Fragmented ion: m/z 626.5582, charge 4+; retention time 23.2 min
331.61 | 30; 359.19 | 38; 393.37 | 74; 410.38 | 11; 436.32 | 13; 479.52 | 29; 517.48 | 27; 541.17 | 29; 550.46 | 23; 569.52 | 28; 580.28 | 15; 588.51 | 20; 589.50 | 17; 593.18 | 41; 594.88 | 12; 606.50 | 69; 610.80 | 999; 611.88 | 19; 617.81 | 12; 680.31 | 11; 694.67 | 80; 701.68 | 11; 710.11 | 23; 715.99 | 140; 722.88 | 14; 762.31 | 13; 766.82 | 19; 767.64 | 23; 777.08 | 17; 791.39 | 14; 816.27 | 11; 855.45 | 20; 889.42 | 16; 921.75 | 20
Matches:
#1 [+229.1629]-EFRPFRDEENVGAM[+15.9949]NQYR, probability 99%
Chemical formula: C105[13C]4H164N31[15N]O34S; Intensity explained: 12%; Backbone bonds with an ion: 3 of 17; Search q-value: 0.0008; Source protein: Serine/threonine-protein kinase RIO2 (RIOK2, Q9BVS4); Measured neutral mass: 2502.204 Da; Order taken from the database: F2-R3, P4-V11, G12-R18
Ion assignments:
mz,ion
715.99,y17 3+
359.19,b1
331.61,b3 2+
855.45,y7

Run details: Species: Homo sapiens. enzyme=trypsin. Instrument = Orbitrap Fusion Lumos; fragmentation = CID. Fragment m/z values are accurate only to about 0.5.